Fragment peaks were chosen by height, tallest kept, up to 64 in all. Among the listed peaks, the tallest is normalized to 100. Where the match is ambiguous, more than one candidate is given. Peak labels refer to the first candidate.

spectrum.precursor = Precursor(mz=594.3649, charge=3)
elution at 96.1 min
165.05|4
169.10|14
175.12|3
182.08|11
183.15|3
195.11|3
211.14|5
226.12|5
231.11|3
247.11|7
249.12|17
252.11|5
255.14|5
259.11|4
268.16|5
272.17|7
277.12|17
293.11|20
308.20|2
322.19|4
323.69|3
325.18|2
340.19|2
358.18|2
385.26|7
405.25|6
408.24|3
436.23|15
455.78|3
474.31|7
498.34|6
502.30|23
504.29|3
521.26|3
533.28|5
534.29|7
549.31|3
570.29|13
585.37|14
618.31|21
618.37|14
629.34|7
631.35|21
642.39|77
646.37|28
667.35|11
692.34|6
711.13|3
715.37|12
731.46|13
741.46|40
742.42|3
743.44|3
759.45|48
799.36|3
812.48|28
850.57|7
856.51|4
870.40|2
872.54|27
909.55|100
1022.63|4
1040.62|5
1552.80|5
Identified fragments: 175.12: y(1) +R, 272.17: y(2) +P, 385.26: y(3) +L, 498.34: y(4) +I, 585.37: y(5) +S, 642.39: y(6) +G, 741.46: y(7) +V, 909.55: y(9) +PA, 1022.63: y(10) +L, 322.19: b(3) +LAH, 436.23: b(4) +N, 533.28: b(5) +P, 646.37: b(6) +L, 323.69: b(6)++, 759.45: b(7) +I, 872.54: b(8) +L, 1040.62: b(10) +PA, 255.14: y(2)-NH3, 629.34: b(6)-NH3, 742.42: b(7)-NH3, 408.24: a(4), 618.37: a(6), 731.46: a(7), 169.10: internal PA, 183.15: internal PL-CO, 211.14: internal PL, 252.11: internal HN, 268.16: internal PAV, 325.18: internal NPL
Possible identities: {"LAHNPLILPAVGSILPR": "confident"}
Chemical formula: C83H141N23O20; Error: +0.3 ppm; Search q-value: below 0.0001; From protein: LRRCT domain-containing protein (g.28857, A0A1B6FJK1); Precursor neutral mass: 1780.073 Da; Order not shown by the fragments: L1-H3, P9-A10

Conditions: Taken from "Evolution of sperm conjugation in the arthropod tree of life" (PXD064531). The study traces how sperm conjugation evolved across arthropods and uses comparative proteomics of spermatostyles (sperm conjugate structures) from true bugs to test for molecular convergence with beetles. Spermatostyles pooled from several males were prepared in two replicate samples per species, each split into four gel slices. Sample conditions: organism: Cuerna striata; material: spermatostyles (pooled from several males); extract: SDS-PAGE gel slice, in-gel tryptic digest; fraction: gel slice 2. Enzymatic digestion was performed using trypsin. MS instrument: Orbitrap Fusion Lumos.